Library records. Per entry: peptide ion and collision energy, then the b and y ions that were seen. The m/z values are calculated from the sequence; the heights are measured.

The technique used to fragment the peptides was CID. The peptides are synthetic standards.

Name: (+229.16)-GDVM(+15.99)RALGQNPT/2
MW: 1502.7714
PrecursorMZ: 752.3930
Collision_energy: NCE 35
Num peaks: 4
402.219 60 b2
644.337 100 b10++
692.864 40 b11++
1102.567 40 y10

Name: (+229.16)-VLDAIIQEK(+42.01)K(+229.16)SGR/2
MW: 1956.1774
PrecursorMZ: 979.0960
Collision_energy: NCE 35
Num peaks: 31
319.172 3 y3
329.239 18 b1
442.323 16 b2
488.293 1 y6++
552.322 2 y7++
557.350 100 b3
608.864 3 y8++
628.387 45 b4
665.406 5 y9++
676.430 10 y4
700.925 45 y10++
741.471 49 b5
758.438 3 y11++
814.980 8 y12++
820.013 8 b10++
846.536 40 y5
854.555 25 b6
863.529 6 b11++
892.040 10 b12++
982.613 5 b7
1103.637 28 y7
1111.656 15 b8
1216.721 43 y8
1281.762 4 b9
1329.805 16 y9
1400.842 66 y10
1515.869 15 y11
1628.953 18 y12
1639.019 4 b10
1726.052 1 b11
1783.073 6 b12

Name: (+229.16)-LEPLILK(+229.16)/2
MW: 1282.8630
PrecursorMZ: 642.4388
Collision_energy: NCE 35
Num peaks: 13
343.254 21 b1
376.276 18 y1
471.315 5 y6++
472.297 76 b2
489.360 22 y2
569.350 3 b3
602.444 11 y3
682.434 10 b4
715.528 3 y4
795.518 15 b5
812.581 100 y5
908.602 12 b6
941.623 22 y6

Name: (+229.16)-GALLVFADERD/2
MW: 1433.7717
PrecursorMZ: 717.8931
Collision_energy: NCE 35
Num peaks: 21
287.192 4 b1
290.146 10 y2
358.229 7 b2
376.664 4 y6++
419.188 75 y3
471.313 13 b3
482.740 3 y8++
534.215 3 y4
584.397 23 b4
605.253 8 y5
651.374 51 b10++
683.465 34 b5
752.321 9 y6
830.534 12 b6
851.389 8 y7
901.571 10 b7
964.473 6 y8
1016.598 100 b8
1077.557 5 y9
1145.640 8 b9
1148.595 2 y10

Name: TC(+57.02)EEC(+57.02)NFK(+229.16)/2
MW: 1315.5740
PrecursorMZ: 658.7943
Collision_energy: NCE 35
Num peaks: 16
262.086 22 b2
376.276 100 y1
391.128 13 b3
399.212 6 y4++
463.734 4 y5++
520.171 21 b4
523.344 47 y2
528.255 6 y6++
608.270 15 y7++
637.387 54 y3
680.201 11 b5
794.244 13 b6
797.418 51 y4
926.460 37 y5
941.313 33 b7
1055.503 54 y6

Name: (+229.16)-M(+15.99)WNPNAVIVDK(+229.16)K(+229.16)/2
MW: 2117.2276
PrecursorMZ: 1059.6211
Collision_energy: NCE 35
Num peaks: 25
376.276 4 y1
377.206 3 b1
563.285 3 b2
677.328 15 b3
721.461 9 y9++
733.534 100 y2
774.381 2 b4
778.482 3 y10++
848.561 14 y3
871.522 6 y11++
871.987 9 b11++
888.424 3 b5
947.629 14 y4
959.461 8 b6
1060.713 2 y5
1159.781 9 y6
1171.613 7 b8
1230.819 5 y7
1270.682 7 b9
1344.861 2 y8
1385.708 51 b10
1441.914 40 y9
1555.957 10 y10
1742.036 7 y11
1742.966 7 b11

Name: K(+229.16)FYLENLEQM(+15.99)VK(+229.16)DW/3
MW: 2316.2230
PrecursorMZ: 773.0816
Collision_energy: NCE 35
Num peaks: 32
320.124 11 y2
388.729 3 y4++
391.244 3 b4++
455.765 5 b5++
462.247 5 y5++
505.334 8 b2
512.787 11 b6++
526.276 19 y6++
569.329 52 b7++
590.797 16 y7++
633.850 61 b8++
647.339 19 y8++
668.397 21 b3
677.382 77 y3
697.880 42 b9++
704.361 82 y9++
776.450 3 y4
781.481 10 b4
820.931 87 b11++
906.956 10 y12++
910.524 19 b5
923.486 19 y5
980.490 8 y13++
999.560 100 b12++
1024.567 11 b6
1051.544 23 y6
1057.074 74 b13++
1137.651 18 b7
1180.587 15 y7
1266.693 24 b8
1394.752 3 b9
1407.714 3 y9

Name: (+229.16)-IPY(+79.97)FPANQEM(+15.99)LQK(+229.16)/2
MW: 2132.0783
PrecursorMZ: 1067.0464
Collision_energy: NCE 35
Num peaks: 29
343.254 83 b1
376.276 18 y1
440.307 2 b2
504.334 8 y2
603.821 2 y8++
617.418 8 y3
652.348 3 y9++
683.337 5 b3
725.882 8 y10++
764.454 8 y4
830.405 24 b4
847.397 8 y11++
893.496 6 y5
895.923 100 y12++
927.458 1 b5
998.495 13 b6
1021.555 12 y6
1112.538 8 b7
1135.598 13 y7
1206.635 2 y8
1240.596 15 b8
1303.688 40 y9
1369.639 7 b9
1450.756 9 y10
1516.674 3 b10
1629.759 11 b11
1693.786 23 y11
1757.817 6 b12
1790.839 90 y12